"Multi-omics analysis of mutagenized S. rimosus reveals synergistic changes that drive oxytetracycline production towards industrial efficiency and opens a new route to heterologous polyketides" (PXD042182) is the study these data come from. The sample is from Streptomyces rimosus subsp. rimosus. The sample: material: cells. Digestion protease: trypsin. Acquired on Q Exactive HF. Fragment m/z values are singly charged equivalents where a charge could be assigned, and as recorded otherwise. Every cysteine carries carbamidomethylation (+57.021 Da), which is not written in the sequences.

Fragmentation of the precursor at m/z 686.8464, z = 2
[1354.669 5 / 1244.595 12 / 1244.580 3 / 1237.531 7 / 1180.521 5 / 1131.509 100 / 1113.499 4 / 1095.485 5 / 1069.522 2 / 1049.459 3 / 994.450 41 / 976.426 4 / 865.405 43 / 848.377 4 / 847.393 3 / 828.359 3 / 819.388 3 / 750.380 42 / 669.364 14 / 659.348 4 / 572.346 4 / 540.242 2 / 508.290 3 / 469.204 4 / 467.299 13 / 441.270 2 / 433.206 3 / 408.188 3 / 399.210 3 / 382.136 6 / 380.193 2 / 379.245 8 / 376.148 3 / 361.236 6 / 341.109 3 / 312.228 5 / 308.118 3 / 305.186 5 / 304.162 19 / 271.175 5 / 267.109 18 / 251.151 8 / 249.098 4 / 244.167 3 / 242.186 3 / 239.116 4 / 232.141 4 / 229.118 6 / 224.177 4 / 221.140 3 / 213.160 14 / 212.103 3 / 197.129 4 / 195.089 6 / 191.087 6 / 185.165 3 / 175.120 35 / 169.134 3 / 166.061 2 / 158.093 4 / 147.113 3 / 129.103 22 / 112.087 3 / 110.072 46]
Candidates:
1. KLHEN(deam)GFIEER [99%]
Modified residues: deamidation on N5; Elemental formula: C60H93N17O20; Mass error: -0.0 ppm; Matched intensity: 69%; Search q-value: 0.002; Protein match: Methionine--tRNA ligase (metG, A0ABY3Z3T8); Position in protein: 110-120; Protein's organism: Streptomyces rimosus; Order not fixed by the main ion series: G6-I8
Annotation: y9 (1131.509); imm. H (110.072); y7 (865.405); y6 (750.380); y8 (994.450); y1 (175.120); y2 (304.162); int. HE (267.109); y10 (1244.595); int. LH (251.151); b3 (379.245); int. HEN(deam) (382.136); b3-H2O (361.236); y9-H2O (1113.499); y7-NH3 (848.377); b2-H2O (224.177); int. HE-CO (239.116); y1-NH3 (158.093); int. HE-H2O (249.098); b2 (242.186); imm. R-NH3 (112.087); y3 (433.206); b4 (508.290); y7-H2O (847.393); int. LHE (380.193)